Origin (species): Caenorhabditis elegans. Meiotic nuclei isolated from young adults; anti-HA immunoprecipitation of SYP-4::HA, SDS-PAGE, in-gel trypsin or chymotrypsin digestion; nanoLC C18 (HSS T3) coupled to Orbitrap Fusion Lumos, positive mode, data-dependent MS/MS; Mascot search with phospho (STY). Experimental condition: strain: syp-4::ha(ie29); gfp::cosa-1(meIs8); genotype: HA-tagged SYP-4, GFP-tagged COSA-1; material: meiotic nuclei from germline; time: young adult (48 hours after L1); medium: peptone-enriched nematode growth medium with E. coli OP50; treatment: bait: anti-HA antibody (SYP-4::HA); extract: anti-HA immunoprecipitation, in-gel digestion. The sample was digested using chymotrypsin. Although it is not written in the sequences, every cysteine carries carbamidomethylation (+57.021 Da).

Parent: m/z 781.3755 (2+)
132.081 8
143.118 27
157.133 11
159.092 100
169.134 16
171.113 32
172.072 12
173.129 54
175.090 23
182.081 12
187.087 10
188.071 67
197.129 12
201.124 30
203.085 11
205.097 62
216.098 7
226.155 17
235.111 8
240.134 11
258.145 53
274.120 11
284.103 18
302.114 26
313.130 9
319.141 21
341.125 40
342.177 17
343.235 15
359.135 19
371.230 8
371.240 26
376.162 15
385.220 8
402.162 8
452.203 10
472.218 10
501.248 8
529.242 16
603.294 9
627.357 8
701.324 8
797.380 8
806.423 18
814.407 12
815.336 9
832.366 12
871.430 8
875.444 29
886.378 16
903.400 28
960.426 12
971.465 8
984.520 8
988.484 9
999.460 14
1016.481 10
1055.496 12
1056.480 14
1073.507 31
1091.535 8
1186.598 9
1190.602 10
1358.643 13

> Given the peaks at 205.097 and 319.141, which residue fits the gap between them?
The spacing comes out at 114.044. That corresponds to asparagine (N), residue mass 114.043.

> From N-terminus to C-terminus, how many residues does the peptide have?
The peptide is 15 residues long.

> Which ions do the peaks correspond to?
143.118 (internal LG-CO), 159.092 (imm. W), 171.113 (internal LG), 172.072 (internal GN), 175.090 (a2), 187.087 (y1-H2O), 203.085 (b2), 205.097 (y1), 216.098 (internal NT), 302.114 (y2-NH3), 319.141 (y2), 342.177 (internal GLGN), 359.135 (y3-NH3), 376.162 (y3), 402.162 (internal TDNA), 452.203 (b9++), 472.218 (y4-NH3), 529.242 (y5-NH3), 603.294 (b6), 815.336 (b8-NH3), 832.366 (b8), 886.378 (b9-NH3), 903.400 (b9), 988.484 (a10), 999.460 (b10-NH3), 1016.481 (b10), 1055.496 (b11-H2O), 1056.480 (b11-NH3), 1073.507 (b11), 1186.598 (b12)

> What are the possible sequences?
  AMGKNTDNALGLGNW: confident

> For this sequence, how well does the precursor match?
+0.6 ppm, based on a calculated m/z of 781.3750.

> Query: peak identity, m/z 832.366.
The m/z 832.366 peak is b8, meaning the first 8 residues (AMGKNTDN), charge 1+.